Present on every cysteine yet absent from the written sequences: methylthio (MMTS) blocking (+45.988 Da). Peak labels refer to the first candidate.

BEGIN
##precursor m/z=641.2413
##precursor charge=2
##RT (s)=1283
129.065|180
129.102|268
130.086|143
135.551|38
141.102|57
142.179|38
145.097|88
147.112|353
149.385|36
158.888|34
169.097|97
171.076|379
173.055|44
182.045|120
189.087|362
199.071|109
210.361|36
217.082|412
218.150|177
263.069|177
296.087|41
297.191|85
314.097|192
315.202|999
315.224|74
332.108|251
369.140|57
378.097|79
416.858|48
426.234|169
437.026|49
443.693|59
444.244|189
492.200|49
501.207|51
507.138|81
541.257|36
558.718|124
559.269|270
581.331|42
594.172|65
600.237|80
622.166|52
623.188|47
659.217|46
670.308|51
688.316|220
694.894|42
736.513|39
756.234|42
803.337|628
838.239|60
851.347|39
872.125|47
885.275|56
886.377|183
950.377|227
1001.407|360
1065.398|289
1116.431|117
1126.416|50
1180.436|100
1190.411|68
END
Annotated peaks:
* 147.112 = y1 +K
* 218.150 = y2 +A
* 315.202 = y3 +P
* 444.244 = y4 +E
* 559.269 = y5 +D
* 688.316 = y6 +E
* 803.337 = y7 +D
* 950.377 = y8 +M[+15.9949]
* 1065.398 = y9 +D
* 1180.436 = y10 +D
* 217.082 = b2 +TD
* 332.108 = b3 +D
* 594.172 = b5 +M[+15.9949]D
* 838.239 = b7 +ED
* 129.102 = y1-H2O
* 130.086 = y1-NH3
* 297.191 = y3-H2O
* 426.234 = y4-H2O
* 541.257 = y5-H2O
* 670.308 = y6-H2O
* 886.377 = y8-CH4SO
* 1001.407 = y9-CH4SO
* 1116.431 = y10-CH4SO
* 199.071 = b2-H2O
* 314.097 = b3-H2O
* 659.217 = b6-CH4SO
* 189.087 = a2
* 141.102 = PA-CO internal
* 169.097 = PA internal
* 263.069 = DM[+15.9949] internal
* 378.097 = DDM[+15.9949] internal
* 507.138 = DM[+15.9949]DE internal
Peptide call: TDDM[+15.9949]DEDEPAK, high
Mods: oxidation on M4; Molecular formula: C49H76N12O26S; Intensity explained: 76%; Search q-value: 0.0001; Source protein: Nucleolar protein 56 (AXG93_2415s1090, A0A176VUP9); Residues: 480-490; Protein's organism: Marchantia polymorpha; Residues whose order the peaks leave open: none

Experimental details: Sample from Marchantia polymorpha. The digesting enzyme was trypsin. MS2 spectra: HCD, acquired on Orbitrap Exploris 480.